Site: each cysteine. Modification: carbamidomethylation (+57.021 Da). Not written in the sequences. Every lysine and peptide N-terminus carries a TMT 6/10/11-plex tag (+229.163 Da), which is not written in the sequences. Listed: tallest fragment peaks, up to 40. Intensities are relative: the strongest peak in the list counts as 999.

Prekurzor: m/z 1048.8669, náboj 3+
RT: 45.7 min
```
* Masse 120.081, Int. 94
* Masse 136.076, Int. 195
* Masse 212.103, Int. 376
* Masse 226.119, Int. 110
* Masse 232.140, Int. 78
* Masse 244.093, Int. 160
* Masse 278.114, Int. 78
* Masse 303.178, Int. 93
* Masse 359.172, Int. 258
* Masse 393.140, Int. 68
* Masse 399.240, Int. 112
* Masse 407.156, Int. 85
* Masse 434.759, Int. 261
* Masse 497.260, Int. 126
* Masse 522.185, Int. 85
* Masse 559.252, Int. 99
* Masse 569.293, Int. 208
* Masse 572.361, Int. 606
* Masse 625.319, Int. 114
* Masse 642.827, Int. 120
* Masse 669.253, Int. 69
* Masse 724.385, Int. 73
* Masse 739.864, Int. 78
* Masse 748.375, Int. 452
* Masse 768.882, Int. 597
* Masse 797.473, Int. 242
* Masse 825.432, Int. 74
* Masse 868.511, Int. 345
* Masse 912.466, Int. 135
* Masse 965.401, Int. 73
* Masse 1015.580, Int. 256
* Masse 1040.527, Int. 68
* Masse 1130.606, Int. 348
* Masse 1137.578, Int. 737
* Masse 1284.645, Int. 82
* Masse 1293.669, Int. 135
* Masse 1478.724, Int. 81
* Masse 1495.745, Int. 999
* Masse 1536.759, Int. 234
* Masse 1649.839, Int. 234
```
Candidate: LTQPQAFDYNEIPNFPQSTVQGHAGR [99%]
Mods: only the fixed ones
Monoisotopic mass: 3143.5628 Da
Bonds covered: 18 of 25
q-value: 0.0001
Protein: Purine nucleoside phosphorylase (Pnp, P85973)
Location: 42-67
Organism: Rattus norvegicus
Annotated peaks:
232.140: y_2+
303.178: y_3+
497.260: y_5+
625.319: y_6+
724.385: y_7+
825.432: y_8+
912.466: y_9+
1040.527: y_10+
1137.578: y_11+
569.293: y_11++
1284.645: y_12+
642.827: y_12++
1495.745: y_14+
748.375: y_14++
572.361: b_3+
797.473: b_5+
868.511: b_6+
1015.580: b_7+
1130.606: b_8+
1293.669: b_9+
1536.759: b_11+
1649.839: b_12+
1478.724: y_14-NH3+
739.864: y_14-NH3++
212.103: int(PN)
226.119: int(QP)
244.093: int(NE)
278.114: int(YN)
359.172: int(PNF)
393.140: int(DYN)
407.156: int(YNE)
522.185: int(DYNE)
559.252: int(PQAFD)
120.081: F immonium
136.076: Y immonium

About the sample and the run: The sample originates from Rattus norvegicus. The proteins had been digested by trypsin. The mass spectrometer used was Q Exactive HF, with HCD as the fragmentation method.